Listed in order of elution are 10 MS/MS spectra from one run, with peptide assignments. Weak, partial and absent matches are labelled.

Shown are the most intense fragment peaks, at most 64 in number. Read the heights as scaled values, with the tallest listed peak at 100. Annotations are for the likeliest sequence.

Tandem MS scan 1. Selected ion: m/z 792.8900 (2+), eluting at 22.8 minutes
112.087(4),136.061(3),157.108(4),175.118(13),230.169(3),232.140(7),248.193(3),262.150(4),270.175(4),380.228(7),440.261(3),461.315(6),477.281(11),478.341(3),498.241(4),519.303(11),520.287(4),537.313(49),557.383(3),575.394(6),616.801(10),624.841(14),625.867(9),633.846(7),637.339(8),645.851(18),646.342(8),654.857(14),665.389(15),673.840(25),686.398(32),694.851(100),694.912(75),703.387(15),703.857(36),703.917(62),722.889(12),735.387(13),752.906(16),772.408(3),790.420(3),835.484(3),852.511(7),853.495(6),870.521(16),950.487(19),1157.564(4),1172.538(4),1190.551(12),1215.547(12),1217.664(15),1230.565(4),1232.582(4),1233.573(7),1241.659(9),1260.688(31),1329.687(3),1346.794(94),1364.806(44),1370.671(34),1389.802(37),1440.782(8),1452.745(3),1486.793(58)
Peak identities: 112.087 Imm-R-NH3; 157.108 y1-H2O; 175.118 y1; 440.261 y4; 461.315 b1; 520.287 y5-NH3; 537.313 y5; 703.387 y7-H3PO4; 950.487 b5-H3PO4; 1241.659 b8-H3PO4
Assignment: [+304.2071]-RRS[+79.9663]PS[+79.9663]PPPAR - fairly high, 90%
PTMs: a TMTpro tag on the N-terminus, phosphorylation on S3 and phosphorylation on S5 | Source protein: Serine/arginine repetitive matrix protein 1 (Srrm1, Q52KI8) | Order taken from the database: R2-S5, P7-A9

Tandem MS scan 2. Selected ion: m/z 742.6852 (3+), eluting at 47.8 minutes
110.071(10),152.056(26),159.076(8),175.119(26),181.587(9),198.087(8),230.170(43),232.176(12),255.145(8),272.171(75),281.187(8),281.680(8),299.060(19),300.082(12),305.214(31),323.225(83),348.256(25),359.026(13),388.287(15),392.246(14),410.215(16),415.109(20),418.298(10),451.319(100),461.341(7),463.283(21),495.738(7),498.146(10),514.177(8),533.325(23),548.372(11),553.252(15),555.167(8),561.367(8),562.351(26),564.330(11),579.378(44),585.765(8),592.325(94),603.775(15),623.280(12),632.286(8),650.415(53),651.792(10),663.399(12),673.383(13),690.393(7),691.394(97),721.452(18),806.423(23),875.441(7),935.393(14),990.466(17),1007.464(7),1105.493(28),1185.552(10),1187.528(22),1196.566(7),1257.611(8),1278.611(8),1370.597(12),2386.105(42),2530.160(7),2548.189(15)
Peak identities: 159.076 internal TG; 281.680 y2-NH3++; 305.214 cleaved tag; 392.246 b1; 451.319 y1; 463.283 b2; 561.367 y2-H2O; 562.351 y2-NH3; 564.330 a3; 579.378 y2; 592.325 b3; 650.415 y3; 663.399 a4; 673.383 b4-H2O; 691.394 b4; 721.452 y4; 806.423 b5; 875.441 b6-H3PO4; 990.466 b7-H3PO4; 1105.493 b8-H3PO4
Assignment: [+304.2071]-SAEVDS[+79.9663]DDTGGSAAQK[+304.2071] - high, 99%
PTMs: a TMTpro tag on the N-terminus, phosphorylation on S6 and a TMTpro tag on K16 | Source protein: Kinesin-1 heavy chain (Kif5b, Q61768) | Order taken from the database: S6-S12

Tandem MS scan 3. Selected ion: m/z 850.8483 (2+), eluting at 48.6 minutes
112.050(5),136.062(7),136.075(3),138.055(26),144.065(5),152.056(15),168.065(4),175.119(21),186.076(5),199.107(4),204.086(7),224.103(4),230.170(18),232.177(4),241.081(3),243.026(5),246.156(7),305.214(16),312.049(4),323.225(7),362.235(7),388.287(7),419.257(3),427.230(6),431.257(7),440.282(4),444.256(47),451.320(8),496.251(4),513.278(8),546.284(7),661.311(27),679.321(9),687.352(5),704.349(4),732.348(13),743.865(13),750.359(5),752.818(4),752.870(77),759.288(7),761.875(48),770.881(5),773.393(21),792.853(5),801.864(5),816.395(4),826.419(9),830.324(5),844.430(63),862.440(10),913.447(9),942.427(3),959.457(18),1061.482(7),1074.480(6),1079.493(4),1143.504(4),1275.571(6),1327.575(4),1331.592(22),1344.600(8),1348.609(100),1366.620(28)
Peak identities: 136.075 Imm-Y; 175.119 y1; 246.156 y2; 305.214 cleaved tag; 362.235 b1; 427.230 y4-NH3; 431.257 b2-H3PO4; 444.256 y4; 513.278 y5-H3PO4; 546.284 b3-H3PO4; 661.311 b4-H3PO4; 732.348 b5-H3PO4; 759.288 b4; 773.393 y7-H3PO4; 801.864 parent-H3PO4++; 830.324 b5; 844.430 y8-H3PO4; 959.457 y9-H3PO4; 1074.480 y10-H3PO4
Assignment: [+304.2071]-GS[+79.9663]DDAPYS[+79.9663]PTAR - high, 99%
PTMs: a TMTpro tag on the N-terminus, phosphorylation on S2 and phosphorylation on S8 | Source protein: Lysine-specific demethylase PHF2 (Phf2, Q9WTU0) | Order taken from the database: S2-D4, P6-S8, P9-T10

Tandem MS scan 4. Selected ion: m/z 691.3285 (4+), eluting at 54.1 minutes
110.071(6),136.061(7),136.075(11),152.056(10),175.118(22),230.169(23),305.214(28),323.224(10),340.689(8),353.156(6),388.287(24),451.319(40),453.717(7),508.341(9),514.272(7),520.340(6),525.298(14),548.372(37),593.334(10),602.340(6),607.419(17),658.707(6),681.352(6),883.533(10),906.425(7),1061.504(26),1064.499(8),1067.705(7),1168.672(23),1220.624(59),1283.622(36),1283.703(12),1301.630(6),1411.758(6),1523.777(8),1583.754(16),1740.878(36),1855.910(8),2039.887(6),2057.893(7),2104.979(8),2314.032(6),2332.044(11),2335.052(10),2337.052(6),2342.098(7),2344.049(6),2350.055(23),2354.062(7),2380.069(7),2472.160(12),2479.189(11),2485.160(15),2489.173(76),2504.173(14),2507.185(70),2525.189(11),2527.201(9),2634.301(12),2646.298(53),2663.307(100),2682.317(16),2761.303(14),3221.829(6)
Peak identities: 136.075 Imm-Y; 175.118 y1; 305.214 cleaved tag; 514.272 y9+++; 525.298 b2; 607.419 y2; 681.352 b4-H3PO4; 883.533 y4; 1168.672 y6; 1283.703 y7; 1411.758 y8; 1523.777 y9-NH3; 1740.878 y11; 1855.910 y12; 2057.893 b15-H3PO4
Assignment: [+304.2071]-GYSS[+79.9663]QDAEEQDREFEK[+304.2071]R - low, 50%; or [+304.2071]-GYS[+79.9663]SQDAEEQDREFEK[+304.2071]R - low, 50%
These differ only in where the modification sits.
Source protein: 182 kDa tankyrase-1-binding protein (Tnks1bp1, P58871)

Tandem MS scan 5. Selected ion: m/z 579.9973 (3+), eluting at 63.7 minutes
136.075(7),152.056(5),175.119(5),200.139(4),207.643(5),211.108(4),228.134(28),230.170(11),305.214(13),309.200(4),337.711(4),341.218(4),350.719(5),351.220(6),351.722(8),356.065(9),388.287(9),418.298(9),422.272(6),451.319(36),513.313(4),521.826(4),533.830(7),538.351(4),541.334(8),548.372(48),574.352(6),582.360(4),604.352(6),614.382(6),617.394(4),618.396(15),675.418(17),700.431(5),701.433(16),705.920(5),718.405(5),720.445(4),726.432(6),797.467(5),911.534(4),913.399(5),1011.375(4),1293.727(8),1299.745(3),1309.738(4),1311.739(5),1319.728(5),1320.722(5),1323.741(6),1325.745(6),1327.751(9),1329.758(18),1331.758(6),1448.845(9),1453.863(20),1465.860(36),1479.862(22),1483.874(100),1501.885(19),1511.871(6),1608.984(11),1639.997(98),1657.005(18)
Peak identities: 305.214 cleaved tag; 418.298 b1; 422.272 b5-H3PO4++; 451.319 y1; 533.830 y7++; 538.351 y2; 574.352 b3-H3PO4; 726.432 y4; 797.467 y5
Assignment: [+304.2071]-LSS[+79.9663]LRASTSK[+304.2071] - low, 45%; or [+304.2071]-LS[+79.9663]SLRASTSK[+304.2071] - low, 45%
These differ only in where the modification sits.
Source protein: Small ribosomal subunit protein eS6 (Rps6, P62754)

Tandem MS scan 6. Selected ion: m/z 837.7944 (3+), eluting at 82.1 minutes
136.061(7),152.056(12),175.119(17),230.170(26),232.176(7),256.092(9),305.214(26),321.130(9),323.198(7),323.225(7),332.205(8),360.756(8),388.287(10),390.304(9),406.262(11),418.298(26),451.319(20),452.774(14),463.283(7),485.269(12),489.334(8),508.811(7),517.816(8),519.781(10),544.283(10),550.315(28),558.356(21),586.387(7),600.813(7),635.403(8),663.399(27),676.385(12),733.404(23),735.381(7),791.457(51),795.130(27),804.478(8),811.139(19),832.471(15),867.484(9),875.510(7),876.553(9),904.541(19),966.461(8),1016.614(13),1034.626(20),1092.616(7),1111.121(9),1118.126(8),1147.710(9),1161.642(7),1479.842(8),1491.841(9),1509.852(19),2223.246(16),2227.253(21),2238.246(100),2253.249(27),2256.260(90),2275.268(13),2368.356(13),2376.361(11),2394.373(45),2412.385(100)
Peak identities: 175.119 y1; 305.214 cleaved tag; 360.756 y3++; 406.262 b1; 463.283 b2; 517.816 y7-H3PO4++; 550.315 b3; 635.403 a4; 663.399 b4; 791.457 b5; 876.553 y5-H3PO4; 904.541 b6; 1034.626 y7-H3PO4; 1147.710 y8-H3PO4; 1161.642 b9-H2O; 1509.852 y12-H3PO4
Assignment: [+304.2071]-TGSLQLSSTSIGTSS[+79.9663]LK[+304.2071]R - low, 55%; or [+304.2071]-TGSLQLSSTSIGTS[+79.9663]SLK[+304.2071]R - low, 40%
These differ only in where the modification sits.
Source protein: Cordon-bleu protein-like 1 (Cobll1, Q3UMF0)

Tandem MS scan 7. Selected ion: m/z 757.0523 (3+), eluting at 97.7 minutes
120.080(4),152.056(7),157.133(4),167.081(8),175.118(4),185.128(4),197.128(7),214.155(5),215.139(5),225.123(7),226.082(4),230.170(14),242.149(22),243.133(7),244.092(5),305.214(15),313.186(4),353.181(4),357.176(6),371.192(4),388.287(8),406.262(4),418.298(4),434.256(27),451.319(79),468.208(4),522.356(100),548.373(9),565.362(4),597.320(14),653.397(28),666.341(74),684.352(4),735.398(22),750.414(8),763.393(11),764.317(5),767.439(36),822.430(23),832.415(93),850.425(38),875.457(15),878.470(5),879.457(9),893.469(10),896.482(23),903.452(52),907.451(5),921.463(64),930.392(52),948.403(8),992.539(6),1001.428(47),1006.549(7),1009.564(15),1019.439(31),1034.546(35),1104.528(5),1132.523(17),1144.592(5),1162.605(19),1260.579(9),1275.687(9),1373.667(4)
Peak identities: 157.133 internal AL-CO; 185.128 internal AL; 214.155 internal LQ-CO; 215.139 internal LE-CO; 225.123 internal LE-H2O; 226.082 internal EN-H2O; 242.149 internal LQ; 243.133 internal LE; 244.092 internal EN; 305.214 cleaved tag; 313.186 internal ALQ; 353.181 internal QLE-H2O; 357.176 internal LEN; 371.192 internal QLE; 406.262 a1; 434.256 b1; 451.319 y1; 522.356 y2; 597.320 b2; 653.397 y3; 666.341 b3-H3PO4; 750.414 y4-NH3; 763.393 b4-H3PO4; 764.317 b3; 767.439 y4; 850.425 b5-H3PO4; 878.470 y5-H2O; 879.457 y5-NH3; 896.482 y5; 921.463 b6-H3PO4; 930.392 b5-H2O; 948.403 b5; 992.539 y6-NH3; 1001.428 b6-H2O; 1009.564 y6; 1019.439 b6; 1034.546 b7-H3PO4; 1104.528 a7; 1132.523 b7; 1162.605 b8-H3PO4; 1260.579 b8; 1275.687 b9-H3PO4; 1373.667 b9
Assignment: [+304.2071]-EYS[+79.9663]PSALQLENMAK[+304.2071] - high, 99%
PTMs: a TMTpro tag on the N-terminus, phosphorylation on S3 and a TMTpro tag on K14 | Source protein: FYVE and coiled-coil domain-containing protein 1 (Fyco1, Q8VDC1) | Order taken from the database: P4-S5

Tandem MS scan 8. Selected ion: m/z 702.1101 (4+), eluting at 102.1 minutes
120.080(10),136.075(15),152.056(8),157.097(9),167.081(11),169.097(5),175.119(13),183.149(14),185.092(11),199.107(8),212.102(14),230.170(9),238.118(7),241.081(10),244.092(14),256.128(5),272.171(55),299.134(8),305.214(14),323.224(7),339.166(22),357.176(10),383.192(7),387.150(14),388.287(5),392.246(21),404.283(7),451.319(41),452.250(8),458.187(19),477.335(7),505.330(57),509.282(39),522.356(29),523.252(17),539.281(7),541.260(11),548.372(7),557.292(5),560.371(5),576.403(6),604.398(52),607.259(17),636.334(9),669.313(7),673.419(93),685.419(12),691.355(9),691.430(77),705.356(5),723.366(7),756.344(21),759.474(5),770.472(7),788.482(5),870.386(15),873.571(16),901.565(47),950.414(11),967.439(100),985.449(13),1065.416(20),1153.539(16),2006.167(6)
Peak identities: 157.097 internal SP-CO; 167.081 internal SP-H2O; 169.097 internal PA; 175.119 y1; 185.092 internal SP; 199.107 internal PT; 212.102 internal PN; 238.118 internal PTG-H2O; 256.128 internal PTG; 272.171 y2; 299.134 internal PNS; 305.214 cleaved tag; 357.176 internal PTGT; 383.192 internal PSPT; 392.246 b1; 477.335 a2; 505.330 b2; 509.282 y5-H3PO4; 541.260 internal PSPTGT; 557.292 internal PTGTIS; 576.403 a3; 604.398 b3; 607.259 y5; 669.313 y6-H3PO4; 673.419 b4-H2O; 691.430 b4; 756.344 y7-H3PO4; 770.472 b5-H2O; 788.482 b5; 870.386 y8-H3PO4; 873.571 a6; 901.565 b6; 967.439 y9-H3PO4; 1065.416 y9; 1153.539 y11-H3PO4
Assignment: [+304.2071]-SLVSPIPSPTGTISVPNSC[+57.0215]PAS[+79.9663]PR - high, 99%
PTMs: a TMTpro tag on the N-terminus, carbamidomethylation on C19 and phosphorylation on S22 | Source protein: Forkhead box protein K1 (Foxk1, P42128) | Order taken from the database: P7-V15, P16-C19, P20-S22

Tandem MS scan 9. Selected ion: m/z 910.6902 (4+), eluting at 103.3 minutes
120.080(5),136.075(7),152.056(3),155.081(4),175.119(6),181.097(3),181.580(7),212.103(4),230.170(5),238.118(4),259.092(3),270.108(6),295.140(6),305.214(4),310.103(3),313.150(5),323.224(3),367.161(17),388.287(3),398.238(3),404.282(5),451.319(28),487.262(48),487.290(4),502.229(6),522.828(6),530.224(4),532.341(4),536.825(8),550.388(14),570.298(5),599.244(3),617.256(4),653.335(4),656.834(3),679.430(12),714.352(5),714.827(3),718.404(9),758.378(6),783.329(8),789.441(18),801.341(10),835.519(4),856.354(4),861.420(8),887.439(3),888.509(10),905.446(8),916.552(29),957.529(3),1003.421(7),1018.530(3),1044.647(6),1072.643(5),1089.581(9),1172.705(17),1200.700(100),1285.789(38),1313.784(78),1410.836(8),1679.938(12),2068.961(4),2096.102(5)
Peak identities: 120.080 Imm-F; 136.075 Imm-Y; 155.081 internal PG; 175.119 y1; 212.103 internal PGG; 270.108 internal PGD; 305.214 cleaved tag; 313.150 internal PGGT; 367.161 internal PPGD; 398.238 internal GVQL; 487.262 y5; 487.290 b7++; 530.224 internal PPGDY; 536.825 b8++; 570.298 y6-H3PO4; 617.256 internal PPGDYS; 714.827 y14++; 758.378 y8-H3PO4; 856.354 y8; 905.446 y9-H3PO4; 916.552 b6; 1003.421 y9; 1018.530 y10-H3PO4; 1044.647 a8; 1072.643 b8; 1172.705 a9; 1200.700 b9; 1285.789 a10; 1313.784 b10; 1410.836 b11; 1679.938 b14
Assignment: [+304.2071]-RVALGDGVQLPPGDYSTT[+79.9663]PGGTLFSTT[+79.9663]PGGTR - low, 40%; or [+304.2071]-RVALGDGVQLPPGDYS[+79.9663]TTPGGTLFSTT[+79.9663]PGGTR - very low, 25%; or [+304.2071]-RVALGDGVQLPPGDYST[+79.9663]TPGGTLFSTT[+79.9663]PGGTR - very low, 10%; or [+304.2071]-RVALGDGVQLPPGDY[+79.9663]STTPGGTLFSTT[+79.9663]PGGTR - very low, 5%
These differ only in where the modification sits.
Source protein: Eukaryotic translation initiation factor 4E-binding protein 1 (Eif4ebp1, Q60876)

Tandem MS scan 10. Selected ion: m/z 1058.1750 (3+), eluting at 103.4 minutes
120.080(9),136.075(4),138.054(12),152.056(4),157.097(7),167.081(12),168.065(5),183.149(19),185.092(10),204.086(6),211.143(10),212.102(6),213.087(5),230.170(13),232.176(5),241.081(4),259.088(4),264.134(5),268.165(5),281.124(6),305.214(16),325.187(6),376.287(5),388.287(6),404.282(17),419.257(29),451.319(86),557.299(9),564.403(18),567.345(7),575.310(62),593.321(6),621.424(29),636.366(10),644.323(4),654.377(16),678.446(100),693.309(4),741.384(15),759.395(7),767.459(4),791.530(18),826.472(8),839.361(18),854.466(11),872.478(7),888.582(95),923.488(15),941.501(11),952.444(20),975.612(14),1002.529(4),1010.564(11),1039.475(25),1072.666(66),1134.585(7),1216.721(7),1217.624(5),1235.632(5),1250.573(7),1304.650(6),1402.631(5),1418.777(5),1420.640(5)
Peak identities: 120.080 Imm-F; 157.097 internal PS-CO; 167.081 internal PS-H2O; 183.149 internal PL-CO; 185.092 internal PS; 211.143 internal PL; 212.102 internal PN; 268.165 internal PLG; 305.214 cleaved tag; 325.187 internal PLGG; 419.257 b1; 451.319 y1; 564.403 y2; 575.310 b3-H3PO4; 621.424 y3; 678.446 y4; 759.395 b5-H3PO4; 791.530 y5; 839.361 b5-H2O; 872.478 b6-H3PO4; 888.582 y6; 952.444 b6-H2O; 975.612 y7; 1039.475 b7-H3PO4; 1072.666 y8; 1216.721 y10; 1250.573 b9-H3PO4; 1418.777 y12
Assignment: [+304.2071]-NSS[+79.9663]PSIS[+79.9663]PNTSFASDGSPSPLGGIK[+304.2071] - medium, 75%; or [+304.2071]-NS[+79.9663]SPSIS[+79.9663]PNTSFASDGSPSPLGGIK[+304.2071] - very low, 15%; or [+304.2071]-NSSPS[+79.9663]IS[+79.9663]PNTSFASDGSPSPLGGIK[+304.2071] - very low, 5%
These differ only in where the modification sits.
Source protein: 5'-3' exoribonuclease 2 (Xrn2, Q9DBR1)

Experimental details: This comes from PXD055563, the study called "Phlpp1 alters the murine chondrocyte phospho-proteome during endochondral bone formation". This one is from Mus musculus. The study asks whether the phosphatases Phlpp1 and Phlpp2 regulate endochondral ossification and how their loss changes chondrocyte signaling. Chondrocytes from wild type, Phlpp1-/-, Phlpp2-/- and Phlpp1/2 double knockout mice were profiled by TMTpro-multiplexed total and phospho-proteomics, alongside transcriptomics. Experimental condition: material: chondrocytes; extract: phosphopeptide enriched (Fe-NTA); fraction: 08. Protein cleavage by trypsin. Measured on Orbitrap Fusion Lumos.